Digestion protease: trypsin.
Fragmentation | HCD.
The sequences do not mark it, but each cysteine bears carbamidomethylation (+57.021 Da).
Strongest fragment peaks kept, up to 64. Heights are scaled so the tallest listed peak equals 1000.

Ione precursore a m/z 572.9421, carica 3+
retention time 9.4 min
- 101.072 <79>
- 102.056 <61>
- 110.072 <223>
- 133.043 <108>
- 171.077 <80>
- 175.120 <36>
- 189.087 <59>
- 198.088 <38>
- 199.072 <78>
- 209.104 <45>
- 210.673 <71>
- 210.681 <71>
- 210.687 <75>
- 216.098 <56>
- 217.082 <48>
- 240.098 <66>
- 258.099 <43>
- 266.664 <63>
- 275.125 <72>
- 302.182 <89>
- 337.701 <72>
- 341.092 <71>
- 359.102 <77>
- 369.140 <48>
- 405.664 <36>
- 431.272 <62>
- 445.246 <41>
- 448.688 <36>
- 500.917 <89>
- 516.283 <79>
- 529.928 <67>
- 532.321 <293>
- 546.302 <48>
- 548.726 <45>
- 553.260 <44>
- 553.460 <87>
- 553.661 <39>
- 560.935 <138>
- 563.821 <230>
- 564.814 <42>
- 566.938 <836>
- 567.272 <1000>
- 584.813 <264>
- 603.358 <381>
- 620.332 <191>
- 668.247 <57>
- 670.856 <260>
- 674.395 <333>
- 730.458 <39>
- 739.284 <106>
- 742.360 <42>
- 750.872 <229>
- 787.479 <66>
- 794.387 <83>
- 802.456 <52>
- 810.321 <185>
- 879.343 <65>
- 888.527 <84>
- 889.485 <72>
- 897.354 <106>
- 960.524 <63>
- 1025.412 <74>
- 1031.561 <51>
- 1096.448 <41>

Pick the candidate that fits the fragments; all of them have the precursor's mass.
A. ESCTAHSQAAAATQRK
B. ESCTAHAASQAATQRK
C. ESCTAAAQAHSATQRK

Answer B: ESCTAHAASQAATQRK. The matched b and y ions number 15 for A, 19 for B and 11 for C.

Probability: 0.99
Labelled peaks: 567.272 prec-H2O+++ M+1, 566.938 prec-H2O+++, 603.358 y5+, 674.395 y6+, 532.321 y4+, 584.813 y11++, 670.856 y13++, 750.872 y14++, 110.072 imm H, 620.332 y12++, 810.321 b8-H2O+, 133.043 imm C(cam), 739.284 b7-H2O+, 897.354 b9-H2O+, 302.182 y5++, 500.917 y14+++, 794.387 y15++, 101.072 imm Q, 516.283 y10++, 199.072 b2-H2O+, 359.102 b3-H2O+, 1025.412 b10-H2O+, 889.485 y8+, 337.701 y6++, 529.928 y15+++, 960.524 y9+, 266.664 y4++, 431.272 y3+, 102.056 a1+, 189.087 a2+, 668.247 b6-H2O+, 216.098 SQ internal, 802.456 y7+, 1031.561 y10+, 217.082 b2+, 209.104 AH internal, 548.726 b11-H2O++, 742.360 y14-NH3++, 445.246 y8++, 1096.448 b11-H2O+, 198.088 SQ-H2O internal, 405.664 b8-H2O++